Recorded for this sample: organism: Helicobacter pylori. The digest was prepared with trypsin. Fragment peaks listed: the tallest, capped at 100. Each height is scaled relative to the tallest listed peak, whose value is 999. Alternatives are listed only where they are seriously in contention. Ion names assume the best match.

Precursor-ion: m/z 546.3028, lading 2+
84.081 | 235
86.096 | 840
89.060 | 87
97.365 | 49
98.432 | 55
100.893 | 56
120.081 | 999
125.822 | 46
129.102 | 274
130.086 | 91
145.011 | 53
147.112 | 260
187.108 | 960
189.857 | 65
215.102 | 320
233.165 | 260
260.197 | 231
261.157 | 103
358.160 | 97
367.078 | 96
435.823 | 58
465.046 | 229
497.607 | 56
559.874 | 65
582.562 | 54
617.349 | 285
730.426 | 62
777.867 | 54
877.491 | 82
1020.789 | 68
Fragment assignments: Imm-F 120.081; a2 187.108; Imm-L/I 86.096; b2 215.102; y5 617.349; y1-H2O 129.102; FI-CO internal 233.165; y1 147.112; Imm-K-NH3 84.081; y2 260.197; FI internal 261.157; LED internal 358.160; y1-NH3 130.086; y6 730.426
Best candidate: DVFILEDLK
ID confidence: near certain
Modifications: none; Precursor mass error: +0.0 ppm; Intensity explained: 81%; Neutral mass: 1090.591 Da; Residues whose order the peaks leave open: D1-V2, L5-D7